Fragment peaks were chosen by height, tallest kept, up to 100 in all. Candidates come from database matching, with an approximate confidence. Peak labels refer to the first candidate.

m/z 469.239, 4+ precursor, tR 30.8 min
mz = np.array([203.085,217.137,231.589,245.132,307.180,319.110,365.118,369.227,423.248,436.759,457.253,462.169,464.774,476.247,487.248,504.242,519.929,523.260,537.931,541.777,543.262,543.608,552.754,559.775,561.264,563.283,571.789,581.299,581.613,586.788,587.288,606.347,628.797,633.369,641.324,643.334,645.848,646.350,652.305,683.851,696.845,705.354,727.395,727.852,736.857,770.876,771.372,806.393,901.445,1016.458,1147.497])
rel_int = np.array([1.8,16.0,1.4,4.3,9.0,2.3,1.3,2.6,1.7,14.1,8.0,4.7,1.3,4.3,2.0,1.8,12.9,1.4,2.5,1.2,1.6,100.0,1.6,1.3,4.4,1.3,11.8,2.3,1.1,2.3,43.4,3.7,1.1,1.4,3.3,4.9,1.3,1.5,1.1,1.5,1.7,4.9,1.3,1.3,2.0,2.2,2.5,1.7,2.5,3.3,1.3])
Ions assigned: 457.253 y5, 307.180 y6++, 523.260 y10++, 571.789 y11++, 476.247 y13+++, 519.929 y14+++, 543.608 y15+++, 587.288 y16+++, 245.132 b2, 641.324 y12-NH3++, 705.354 y13-NH3++, 770.876 y14-NH3++, 806.393 y15-NH3++, 217.137 a2, 203.085 int MA, 487.248 int AMQR, 771.372 y14-NH3++ iso1
Candidate: LMAMQRPGPYDRPGAGR as its M+1 isotope, 80%; LMAMQ(+0.98)RPGPYDRPGAGR, 5%
A deamidated peptide is hard to tell from a heavier isotope of the unmodified one.
Observed mass: 1872.927 Da (M+1 peak)

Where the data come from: The sample was sourced from Homo sapiens. The sample: run type: fraction series; material: cell lysate tryptic digest; method: 2D SCX-RP UHPLC-MS/MS, short gradients; fraction: SCX 500 mM salt step. The proteins were cleaved with trypsin. Fragmentation technique: HCD.